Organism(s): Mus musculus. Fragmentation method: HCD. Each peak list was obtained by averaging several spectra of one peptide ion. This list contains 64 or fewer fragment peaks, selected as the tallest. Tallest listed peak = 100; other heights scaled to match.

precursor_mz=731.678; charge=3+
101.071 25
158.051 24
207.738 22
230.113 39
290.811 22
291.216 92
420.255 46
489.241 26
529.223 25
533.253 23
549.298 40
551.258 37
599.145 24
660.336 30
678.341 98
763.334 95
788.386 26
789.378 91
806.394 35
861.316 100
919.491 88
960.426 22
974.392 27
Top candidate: (itraq4)-SYSS(ph)PDITQALQEEEK(itraq4)
How sure: leaning
Competing matches: (itraq4)-SYS(ph)SPDITQALQEEEK(itraq4) - doubtful
Too few site-determining ions to place the modification firmly.
From protein: Ubiquitin carboxyl-terminal hydrolase 8 (Usp8, Q80U87)
Residues: 678-693
Organism: Mus musculus
Fragment ions (best match): 291.22 is y1, 420.26 is y2, 549.30 is y3, 678.34 is y4, 806.39 is y5, 919.49 is y6, 861.32 is b6, 974.39 is b7, 660.34 is y4-H2O, 788.39 is y5-H2O, 789.38 is y5-NH3, 551.26 is b4-H3PO4, 763.33 is b6-H3PO4, 230.11 is int(TQ), 101.07 is imm Q